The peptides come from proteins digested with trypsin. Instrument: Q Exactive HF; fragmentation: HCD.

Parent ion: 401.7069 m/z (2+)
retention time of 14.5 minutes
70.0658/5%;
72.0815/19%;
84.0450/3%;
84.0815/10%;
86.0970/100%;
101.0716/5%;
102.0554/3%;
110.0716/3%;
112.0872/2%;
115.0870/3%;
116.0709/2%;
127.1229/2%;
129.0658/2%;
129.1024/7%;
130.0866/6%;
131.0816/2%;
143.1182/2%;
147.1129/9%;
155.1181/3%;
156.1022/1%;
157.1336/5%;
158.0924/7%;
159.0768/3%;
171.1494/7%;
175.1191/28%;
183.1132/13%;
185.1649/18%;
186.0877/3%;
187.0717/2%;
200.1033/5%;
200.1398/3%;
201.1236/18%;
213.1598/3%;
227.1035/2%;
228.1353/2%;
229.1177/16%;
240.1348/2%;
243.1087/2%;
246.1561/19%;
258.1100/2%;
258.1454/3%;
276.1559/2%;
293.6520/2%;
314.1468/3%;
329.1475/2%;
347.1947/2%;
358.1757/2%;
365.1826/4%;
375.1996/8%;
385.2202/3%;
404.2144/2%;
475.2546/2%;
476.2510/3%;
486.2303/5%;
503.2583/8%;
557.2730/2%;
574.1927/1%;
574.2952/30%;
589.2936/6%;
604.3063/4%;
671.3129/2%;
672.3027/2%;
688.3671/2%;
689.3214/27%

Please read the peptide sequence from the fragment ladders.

The precursor has m/z 401.7069 and charge 2+, which gives a neutral mass of 801.399 Da.

y ladder from the C-terminus, baseline water + proton = 19.018:
y1 175.1191: +156.1013 = R
y2 246.1561: +71.0370 = A
y3 375.1996: +129.0435 = E
y4 503.2583: +128.0587 = Q
y5 574.2952: +71.0369 = A
y6 689.3214: +115.0262 = D
From the last y ion up to MH+: 113.09 = L/I

The matching peptide is LDAQEAR; 801.398 Da is its calculated mass. Caveat: nothing in these steps tells L from I.

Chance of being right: 99%
Peaks accounted for: y1 +R 175.1191 | y2 +A 246.1561 | y3 +E 375.1996 | y4 +Q 503.2583 | y5 +A 574.2952 | y6 +D 689.3214 | b2 +LD 229.1177 | y1-NH3 158.0924 | y3-NH3 358.1757 | y4-NH3 486.2303 | y5-NH3 557.2730 | y6-H2O 671.3129 | a2 201.1236 | internal DA-CO 159.0768 | internal DA 187.0717 | internal AQ 200.1033 | internal QE 258.1100 | internal AQE 329.1475 | immonium E-H2O 84.0450 | immonium L/I 86.0970 | immonium Q 101.0716 | immonium E 102.0554 | immonium R-NH3 112.0872